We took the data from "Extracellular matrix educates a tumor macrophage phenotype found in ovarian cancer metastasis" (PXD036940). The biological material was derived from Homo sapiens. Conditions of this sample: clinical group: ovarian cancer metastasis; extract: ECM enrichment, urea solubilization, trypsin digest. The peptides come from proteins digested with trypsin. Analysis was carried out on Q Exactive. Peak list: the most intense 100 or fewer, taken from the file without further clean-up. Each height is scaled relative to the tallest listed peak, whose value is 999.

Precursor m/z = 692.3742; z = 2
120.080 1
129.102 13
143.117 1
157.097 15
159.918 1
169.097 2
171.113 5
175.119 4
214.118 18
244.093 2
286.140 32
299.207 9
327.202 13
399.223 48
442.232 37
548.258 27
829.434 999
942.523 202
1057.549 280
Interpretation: [Carbamyl]-IGLDLPALNMQR
How sure: high
Mods: carbamylation on the N-terminus
Formula: C59H102N18O18S
Calculated monoisotopic mass: 1382.7340 Da
Matched intensity: 100%
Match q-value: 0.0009
Protein: Myeloperoxidase (MPO, P05164)
Position in protein: 579-590
Taxon: Homo sapiens
Observed mass: 1382.734 Da
Stretches of unproven order: P6-L8, N9-Q11
Assigned peaks:
a1 129.102
GL-CO internal 143.117
b1 157.097
PA internal 169.097
GL internal 171.113
y1 175.119
b2 214.118
GLD internal 286.140
a3 299.207
b3 327.202
GLDL internal 399.223
b4 442.232
y4 548.258
y7 829.434
y8 942.523
y9 1057.549